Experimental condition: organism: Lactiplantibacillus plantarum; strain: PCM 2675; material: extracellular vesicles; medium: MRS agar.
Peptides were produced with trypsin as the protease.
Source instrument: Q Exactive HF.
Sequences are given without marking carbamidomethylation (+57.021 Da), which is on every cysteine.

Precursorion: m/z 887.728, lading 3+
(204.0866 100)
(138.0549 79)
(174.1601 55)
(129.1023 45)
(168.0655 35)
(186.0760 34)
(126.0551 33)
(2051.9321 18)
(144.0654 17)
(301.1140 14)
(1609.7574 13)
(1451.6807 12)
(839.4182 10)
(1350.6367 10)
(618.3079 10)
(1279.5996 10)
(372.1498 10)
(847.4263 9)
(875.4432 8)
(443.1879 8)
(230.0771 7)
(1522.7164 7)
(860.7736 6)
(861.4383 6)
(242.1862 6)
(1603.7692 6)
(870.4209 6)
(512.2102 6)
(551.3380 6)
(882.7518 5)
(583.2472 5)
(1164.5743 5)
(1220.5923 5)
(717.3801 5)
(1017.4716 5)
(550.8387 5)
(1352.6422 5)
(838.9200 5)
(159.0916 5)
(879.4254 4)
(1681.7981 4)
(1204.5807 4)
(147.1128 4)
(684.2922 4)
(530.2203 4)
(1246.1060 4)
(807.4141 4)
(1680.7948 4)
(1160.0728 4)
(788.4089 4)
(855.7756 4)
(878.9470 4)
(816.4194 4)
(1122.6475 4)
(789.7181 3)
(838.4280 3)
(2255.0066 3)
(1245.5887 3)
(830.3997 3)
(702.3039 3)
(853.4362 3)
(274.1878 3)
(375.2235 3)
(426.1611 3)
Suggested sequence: DNAAASATADSTTSAVDQLDK with O-linked sugar of composition HexNAc3 (+609.238 Da); the site is not settled [highly likely]
Measured neutral mass: 2660.162 Da
Annotation:
mz,ion
129.10,y1-H2O
138.05,HexNAc fragment
144.07,HexNAc fragment
147.11,y1
168.07,HexNAc-2H2O
186.08,HexNAc-H2O
204.09,HexNAc
230.08,b2
301.11,b3
372.15,b4
375.22,y3
426.16,b5-NH3
443.19,b5
512.21,b6-H2O
530.22,b6
583.25,b7-H2O
618.31,y5
684.29,b8-H2O
702.30,b8
717.38,y6
788.41,y7
875.44,y8
1164.57,y11
1279.60,y12
1350.64,y13
1451.68,y14
1522.72,y15
1609.76,y16
1680.79,y17
1681.80,y17 iso1
2051.93,Y0
2255.01,Y1